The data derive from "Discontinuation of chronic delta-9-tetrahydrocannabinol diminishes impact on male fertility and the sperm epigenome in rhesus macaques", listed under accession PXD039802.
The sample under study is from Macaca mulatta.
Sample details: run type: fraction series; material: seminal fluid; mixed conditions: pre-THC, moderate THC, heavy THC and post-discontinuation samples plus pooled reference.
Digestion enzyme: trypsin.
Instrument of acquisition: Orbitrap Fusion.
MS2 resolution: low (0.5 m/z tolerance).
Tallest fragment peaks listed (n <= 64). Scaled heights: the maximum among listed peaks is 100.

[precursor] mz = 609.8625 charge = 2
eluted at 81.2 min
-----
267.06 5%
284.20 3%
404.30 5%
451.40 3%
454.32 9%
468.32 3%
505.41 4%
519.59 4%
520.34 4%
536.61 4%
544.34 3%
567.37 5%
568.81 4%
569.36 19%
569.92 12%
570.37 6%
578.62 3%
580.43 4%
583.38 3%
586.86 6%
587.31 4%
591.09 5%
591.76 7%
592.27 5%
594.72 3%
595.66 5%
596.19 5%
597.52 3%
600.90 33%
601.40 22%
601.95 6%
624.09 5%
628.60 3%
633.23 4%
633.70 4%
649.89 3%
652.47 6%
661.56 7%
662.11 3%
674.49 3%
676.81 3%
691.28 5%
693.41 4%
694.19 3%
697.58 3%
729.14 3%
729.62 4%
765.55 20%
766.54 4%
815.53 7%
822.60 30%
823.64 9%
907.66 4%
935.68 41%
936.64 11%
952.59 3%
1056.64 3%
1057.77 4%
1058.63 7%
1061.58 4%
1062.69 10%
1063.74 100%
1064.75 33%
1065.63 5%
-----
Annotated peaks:
| m/z | ion |
|---|---|
| 284.20 | y2 +QH |
| 454.32 | y4 +GL |
| 567.37 | y5 +L |
| 815.53 | y7 +TF |
| 404.30 | b1 +(tmtpro)-V |
| 505.41 | b2 +T |
| 652.47 | b3 +F |
| 765.55 | b4 +L |
| 822.60 | b5 +G |
| 935.68 | b6 +L |
| 1063.74 | b7 +Q |
| 907.66 | a6 |
| 600.90 | p-H2O^2+ |
| 766.54 | b4 iso1 |
| 823.64 | b5 iso1 |
| 936.64 | b6 iso1 |
| 1064.75 | b7 iso1 |
Match: (tmtpro)-VTFLGLQH
Est. probability: 99%
Mass error: +0.9 ppm; Matched intensity: 57%; Cleavages seen: 7 of 7; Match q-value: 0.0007; Source protein: Lactadherin isoform a (MFGE8, G7MYS0); Precursor neutral mass: 1217.710 Da; Residues the ladder does not order: none